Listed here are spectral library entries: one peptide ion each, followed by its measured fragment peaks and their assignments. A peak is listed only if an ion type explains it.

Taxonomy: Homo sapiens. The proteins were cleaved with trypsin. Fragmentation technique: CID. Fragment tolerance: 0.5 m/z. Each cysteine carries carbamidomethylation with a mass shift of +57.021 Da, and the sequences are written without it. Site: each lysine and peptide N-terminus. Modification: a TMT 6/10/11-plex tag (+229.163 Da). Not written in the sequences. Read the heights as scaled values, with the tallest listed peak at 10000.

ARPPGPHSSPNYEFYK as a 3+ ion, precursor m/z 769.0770
376.3:4746 (y1)|471.9:1407 (b7++)|539.3:4158 (y2)|549.7:1851 (b9-H2O++)|558.9:2460 (b9++)
664.2:2184 (b11++)|686.2:5620 (y3)|746.0:2947 (b12++)|751.4:10000 (y10++)|763.1:1840 (precursor-H2O+++)
810.4:4714 (b13++)|815.3:2703 (y4)|884.1:1606 (b14++)|924.9:1580 (y14++)|1189.5:2839 (y7)
1190.4:1470 (y7 13C)
Est. probability: 0.99

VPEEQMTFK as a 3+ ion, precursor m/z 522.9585
312.8:1076 (y3++)|329.2:1359 (b1)|342.8:1316 (b4++)|369.3:1060 (y4-H2O++)|376.2:9326 (y1)
377.3:1129 (y1 13C)|406.8:2397 (b5++)|442.3:938 (y5++)|463.2:850 (b6-H2O++)|472.5:5044 (b6++)
506.9:3035 (y6++)|517.0:10000 (precursor-H2O+++)|587.4:6401 (b8-H2O++)|596.4:1793 (b8++)|624.3:3796 (y3)
684.2:1194 (b4)|812.4:3630 (b5)|813.4:748 (b5 13C)
Est. probability: 0.99